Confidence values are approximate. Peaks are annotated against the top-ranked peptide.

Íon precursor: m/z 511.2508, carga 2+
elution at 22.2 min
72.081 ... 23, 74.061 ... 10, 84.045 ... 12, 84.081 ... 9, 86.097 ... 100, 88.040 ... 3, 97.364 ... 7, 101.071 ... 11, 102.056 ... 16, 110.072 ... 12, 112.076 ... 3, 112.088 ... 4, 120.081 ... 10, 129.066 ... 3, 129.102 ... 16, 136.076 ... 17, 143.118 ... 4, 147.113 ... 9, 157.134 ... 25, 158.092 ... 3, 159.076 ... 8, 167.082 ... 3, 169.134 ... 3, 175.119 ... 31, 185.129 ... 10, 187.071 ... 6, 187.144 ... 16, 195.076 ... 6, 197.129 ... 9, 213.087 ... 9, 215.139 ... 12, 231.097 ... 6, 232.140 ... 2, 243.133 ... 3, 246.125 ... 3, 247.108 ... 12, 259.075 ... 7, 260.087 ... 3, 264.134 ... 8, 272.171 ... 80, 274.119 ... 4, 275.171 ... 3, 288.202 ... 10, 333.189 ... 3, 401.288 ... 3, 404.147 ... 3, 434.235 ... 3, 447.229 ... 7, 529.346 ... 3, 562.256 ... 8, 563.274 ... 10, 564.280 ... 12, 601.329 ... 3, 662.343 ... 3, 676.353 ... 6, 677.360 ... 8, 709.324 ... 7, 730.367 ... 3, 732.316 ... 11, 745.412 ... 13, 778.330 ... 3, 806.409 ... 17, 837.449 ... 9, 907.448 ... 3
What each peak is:
175.119  y1
272.171  y2
601.329  y5
730.367  y6
158.092  y1-NH3
274.119  b2-H2O
404.147  b3-NH3
732.316  b6-H2O
101.071  a1
264.134  a2
187.144  internal-TI-CO
197.129  internal-TI-H2O
213.087  internal-DP
215.139  internal-TI
231.097  internal-ET
74.061  T immonium
84.045  E-H2O immonium
86.097  L/I immonium
88.040  D immonium
102.056  E immonium
112.088  R-NH3 immonium
136.076  Y immonium
Sequence: QYETIDPR
Estimated probability: 0.98
PTMs: none; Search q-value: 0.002; Protein: Hypotaurine/taurine--pyruvate aminotransferase (hpa/tpa, A1B9Z3); Order not fixed by the main ion series: Q1-Y2, T4-D6

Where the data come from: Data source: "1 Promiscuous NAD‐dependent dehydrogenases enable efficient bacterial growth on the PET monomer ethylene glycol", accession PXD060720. The sample under study is from Paracoccus denitrificans SD1. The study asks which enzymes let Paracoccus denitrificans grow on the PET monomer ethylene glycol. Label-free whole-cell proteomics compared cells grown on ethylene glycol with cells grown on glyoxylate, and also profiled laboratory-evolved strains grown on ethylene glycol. Sample details: material: cells. Peptides were generated by digestion with trypsin. The mass spectrometer used was Orbitrap Exploris 480, with HCD as the fragmentation method.